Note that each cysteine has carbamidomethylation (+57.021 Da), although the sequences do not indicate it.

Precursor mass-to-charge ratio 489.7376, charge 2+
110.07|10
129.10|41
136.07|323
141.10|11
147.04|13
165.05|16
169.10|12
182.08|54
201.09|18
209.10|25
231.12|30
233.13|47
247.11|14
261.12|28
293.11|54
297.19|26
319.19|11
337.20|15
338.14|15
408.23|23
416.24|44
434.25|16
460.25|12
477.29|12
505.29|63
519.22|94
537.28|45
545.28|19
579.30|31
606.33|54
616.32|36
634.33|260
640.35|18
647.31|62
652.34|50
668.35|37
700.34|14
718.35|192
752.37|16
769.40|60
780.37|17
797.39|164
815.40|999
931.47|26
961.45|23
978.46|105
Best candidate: YPAKHAEY (prob. 99%)
Chemical formula: C46H63N11O13 | Error: -0.0 ppm | Share of listed intensity explained: 86% | Backbone bonds with an ion: 6 of 7 | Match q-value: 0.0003 | Protein match: PHD finger protein 10 (PHF10, Q8WUB8) | Residues: 154-161 | Order not fixed by the main ion series: H5-A6
Fragment ions:
110.07|10 Imm-H
129.10|41 ?
136.07|323 Imm-Y
141.10|11 int(PA-CO)
147.04|13 ?
165.05|16 ?
169.10|12 int(PA)
182.08|54 y1
201.09|18 int(AE)
209.10|25 int(HA)
231.12|30 ?
233.13|47 a2
247.11|14 ?
261.12|28 b2
293.11|54 y2-H2O
297.19|26 int(PAK)
319.19|11 ?
337.20|15 int(AKH)
338.14|15 int(HAE)
408.23|23 int(AKHA)
416.24|44 ?
434.25|16 int(PAKH)
460.25|12 b4
477.29|12 ?
505.29|63 int(PAKHA)
519.22|94 y4
537.28|45 ?
545.28|19 ?
579.30|31 b5-H2O
606.33|54 ?
616.32|36 ?
634.33|260 int(PAKHAE)
640.35|18 a6
647.31|62 y5
652.34|50 ?
668.35|37 b6
700.34|14 y6-H2O
718.35|192 y6
752.37|16 ?
769.40|60 a7
780.37|17 b7-NH3
797.39|164 b7
815.40|999 y7
931.47|26 ?
961.45|23 ?
978.46|105 parent

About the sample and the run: PMA-differentiated THP-1 cells infected with BCG-GFP; lysis, immunoprecipitation with W6/32 (HLA class I), acid elution, RP-HPLC cleanup into two pooled fractions (odd/even); nanoLC-MS/MS on Orbitrap Fusion Lumos, HCD, searched with no enzyme specificity. The spectra come from peptides that were not subjected to protease digestion. Spectrometer: Orbitrap Fusion Lumos.